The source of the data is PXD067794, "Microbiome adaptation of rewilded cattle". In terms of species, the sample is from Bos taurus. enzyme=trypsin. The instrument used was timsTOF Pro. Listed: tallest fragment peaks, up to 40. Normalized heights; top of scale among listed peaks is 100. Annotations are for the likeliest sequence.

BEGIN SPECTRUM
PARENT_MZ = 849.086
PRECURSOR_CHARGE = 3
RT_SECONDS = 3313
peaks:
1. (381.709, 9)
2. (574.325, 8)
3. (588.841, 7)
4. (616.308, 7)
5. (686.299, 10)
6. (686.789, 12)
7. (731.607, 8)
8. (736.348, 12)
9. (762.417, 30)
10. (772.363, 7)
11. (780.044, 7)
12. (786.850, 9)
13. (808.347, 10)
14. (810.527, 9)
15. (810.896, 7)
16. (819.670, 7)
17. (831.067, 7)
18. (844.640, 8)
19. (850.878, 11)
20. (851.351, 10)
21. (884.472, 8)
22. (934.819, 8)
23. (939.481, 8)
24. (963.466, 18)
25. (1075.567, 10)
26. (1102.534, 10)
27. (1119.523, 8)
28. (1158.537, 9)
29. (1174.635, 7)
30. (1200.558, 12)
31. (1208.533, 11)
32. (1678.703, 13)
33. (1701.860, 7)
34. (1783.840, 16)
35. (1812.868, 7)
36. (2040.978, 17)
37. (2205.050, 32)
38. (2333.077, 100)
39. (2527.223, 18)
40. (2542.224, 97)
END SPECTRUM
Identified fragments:
762.417: y6
381.709: y6++
1208.533: y10
686.299: y11++
1812.868: y15
963.466: y16++
2040.978: y17
1102.534: y18++
2333.077: y19
1075.567: b9
1174.635: b10
1783.840: b15
1158.537: y19-NH3++
616.308: internal PYQNI
Hits:
1. LVEYDIDKVVYDEDSPYQNIK	very likely, 90%
Modified residues: none | Calculated monoisotopic mass: 2544.2272 Da | Explained intensity: 43% | Bonds covered: 9 of 20 | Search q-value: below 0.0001 | Source protein: Spermine synthase (SMS, Q3SZA5) | Residues: 130-150 | Neutral mass: 2544.236 Da | Order taken from the database: L1-V2, D7-V9, D12-S15, P16-K21